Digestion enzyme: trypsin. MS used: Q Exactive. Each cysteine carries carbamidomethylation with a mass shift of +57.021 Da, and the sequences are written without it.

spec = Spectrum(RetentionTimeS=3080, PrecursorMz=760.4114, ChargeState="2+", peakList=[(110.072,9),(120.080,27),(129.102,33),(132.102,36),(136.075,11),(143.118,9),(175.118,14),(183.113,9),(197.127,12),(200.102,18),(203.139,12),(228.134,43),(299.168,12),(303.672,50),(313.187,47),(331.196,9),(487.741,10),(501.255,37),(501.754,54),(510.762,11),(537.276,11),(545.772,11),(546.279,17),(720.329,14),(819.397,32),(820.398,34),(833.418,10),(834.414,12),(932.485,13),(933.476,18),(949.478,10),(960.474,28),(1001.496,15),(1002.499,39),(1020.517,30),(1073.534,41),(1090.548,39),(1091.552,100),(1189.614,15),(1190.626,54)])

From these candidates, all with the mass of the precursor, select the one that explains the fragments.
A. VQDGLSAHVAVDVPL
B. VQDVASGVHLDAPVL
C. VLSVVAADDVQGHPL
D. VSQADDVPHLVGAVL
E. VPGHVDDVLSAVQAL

E.

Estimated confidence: 99%
Labelled peaks: [(110.07, "imm. H"), (132.10, "y1"), (197.13, "b2"), (203.14, "y2"), (299.17, "internal AVQ"), (313.19, "y3-H2O"), (331.20, "y3"), (501.26, "b10-H2O(2+)"), (545.77, "b11(2+)"), (720.33, "b7"), (819.40, "b8"), (932.49, "b9"), (1001.50, "b10-H2O"), (1090.55, "b11"), (1189.61, "b12")]